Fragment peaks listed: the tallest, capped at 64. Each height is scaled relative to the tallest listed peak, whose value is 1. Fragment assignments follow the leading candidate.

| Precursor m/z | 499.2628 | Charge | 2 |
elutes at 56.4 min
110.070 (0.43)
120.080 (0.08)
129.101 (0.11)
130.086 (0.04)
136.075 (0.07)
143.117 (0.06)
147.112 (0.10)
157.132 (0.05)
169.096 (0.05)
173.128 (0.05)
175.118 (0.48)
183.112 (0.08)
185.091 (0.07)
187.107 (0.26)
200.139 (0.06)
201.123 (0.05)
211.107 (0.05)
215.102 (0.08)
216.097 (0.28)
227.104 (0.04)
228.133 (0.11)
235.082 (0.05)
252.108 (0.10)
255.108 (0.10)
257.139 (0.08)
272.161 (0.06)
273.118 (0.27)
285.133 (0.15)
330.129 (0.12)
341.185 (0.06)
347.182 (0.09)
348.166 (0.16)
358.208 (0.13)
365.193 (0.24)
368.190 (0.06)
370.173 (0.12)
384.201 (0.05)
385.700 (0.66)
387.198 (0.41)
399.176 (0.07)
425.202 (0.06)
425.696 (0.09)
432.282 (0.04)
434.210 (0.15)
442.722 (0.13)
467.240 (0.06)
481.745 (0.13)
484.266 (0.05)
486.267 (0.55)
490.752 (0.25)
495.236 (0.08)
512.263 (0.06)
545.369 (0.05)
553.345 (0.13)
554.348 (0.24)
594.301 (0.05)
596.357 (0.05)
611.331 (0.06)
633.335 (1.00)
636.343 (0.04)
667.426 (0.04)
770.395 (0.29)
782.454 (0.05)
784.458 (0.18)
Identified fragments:
y1 +R 175.118
y3 +PD 387.198
y4 +V 486.267
y5 +F 633.335
y6 +H 770.395
y6^2+ 385.700
y7^2+ +N 442.722
b2 +LN 228.133
b3 +H 365.193
b4 +F 512.263
b5 +V 611.331
y2-NH3 273.118
y3-NH3 370.173
y7-NH3^2+ 434.210
b2-NH3 211.107
b3-H2O 347.182
b3-NH3 348.166
b4-NH3 495.236
b5-NH3 594.301
a2 200.139
a4 484.266
parent-NH3^2+ 490.752
internal NH 252.108
internal HF-CO 257.139
internal HF 285.133
internal HFV 384.201
internal NHF 399.176
imm(H) 110.070
imm(F) 120.080
Putative IDs:
- LNHFVPDR | 99%
PTMs: none; Chemical formula: C45H68N14O12; Calculated monoisotopic mass: 996.5141 Da; Precursor error: -3.1 ppm; Intensity explained: 67%; Precursor neutral mass: 996.511 Da; Cleavage: one end was not made by the enzyme

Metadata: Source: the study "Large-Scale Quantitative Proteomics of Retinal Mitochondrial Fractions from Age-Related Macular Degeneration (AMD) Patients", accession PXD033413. In terms of species, the sample is from Homo sapiens. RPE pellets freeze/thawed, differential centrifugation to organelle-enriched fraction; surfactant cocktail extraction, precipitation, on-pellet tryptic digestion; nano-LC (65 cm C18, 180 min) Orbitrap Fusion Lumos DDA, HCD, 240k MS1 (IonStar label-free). Sample details: material: retinal pigment epithelium, organelle-enriched fraction; clinical group: early AMD (Minnesota Grading System stage 2). Proteolysis: trypsin. Measurements were performed with Orbitrap Fusion Lumos as the instrument.